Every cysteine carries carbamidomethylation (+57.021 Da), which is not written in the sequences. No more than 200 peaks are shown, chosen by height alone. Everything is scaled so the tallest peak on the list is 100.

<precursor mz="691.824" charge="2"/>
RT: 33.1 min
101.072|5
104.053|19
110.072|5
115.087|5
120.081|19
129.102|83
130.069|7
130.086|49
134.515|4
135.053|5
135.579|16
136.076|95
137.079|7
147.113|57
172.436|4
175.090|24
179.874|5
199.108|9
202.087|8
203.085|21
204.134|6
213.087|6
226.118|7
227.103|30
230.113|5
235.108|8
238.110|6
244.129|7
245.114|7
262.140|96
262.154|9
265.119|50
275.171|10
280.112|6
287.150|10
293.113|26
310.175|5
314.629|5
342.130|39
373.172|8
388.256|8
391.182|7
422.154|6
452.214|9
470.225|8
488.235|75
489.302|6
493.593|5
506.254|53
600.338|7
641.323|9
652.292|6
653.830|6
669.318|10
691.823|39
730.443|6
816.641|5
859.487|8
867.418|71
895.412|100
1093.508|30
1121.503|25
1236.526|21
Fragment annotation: 104.053: imm(M), 120.081: imm(F), 129.102: y1-H2O, 130.086: y1-NH3, 136.076: imm(Y), 137.079: imm(Y) iso1, 147.113: y1, 175.090: a2, 199.108: int. PE-CO, 203.085: b2, 227.103: int. PE, 244.129: y2-H2O, 245.114: y2-NH3, 262.140: y2, 342.130: int. PED, 373.172: y3-H2O, 391.182: y3, 470.225: y4-H2O, 488.235: y4, 506.254: b4, 641.323: a5, 652.292: b5-NH3, 669.318: b5, 691.823: parent^2, 867.418: a7, 895.412: b7, 1093.508: a9, 1121.503: b9, 1236.526: b10
ID: MAFRYPEPEDK - very high, 99%
Mods: none; Chemical formula: C62H91N15O19S; Calculated monoisotopic mass: 1381.6336 Da; Intensity explained: 78%; Bond coverage: 7 of 10; Protein: NAD-dependent malic enzyme, mitochondrial (Me2, Q99KE1); Position in protein: 539-549; Organism: Mus musculus; Precursor neutral mass: 1381.633 Da; Residues whose order the peaks leave open: M1-A2, F3-R4, P6-E7

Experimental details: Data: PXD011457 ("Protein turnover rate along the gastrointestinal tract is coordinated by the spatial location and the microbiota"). Species sampled: Mus musculus. The sample: fraction: SAX fraction pH 3. For digestion, trypsin was used. The fragmentation method was HCD.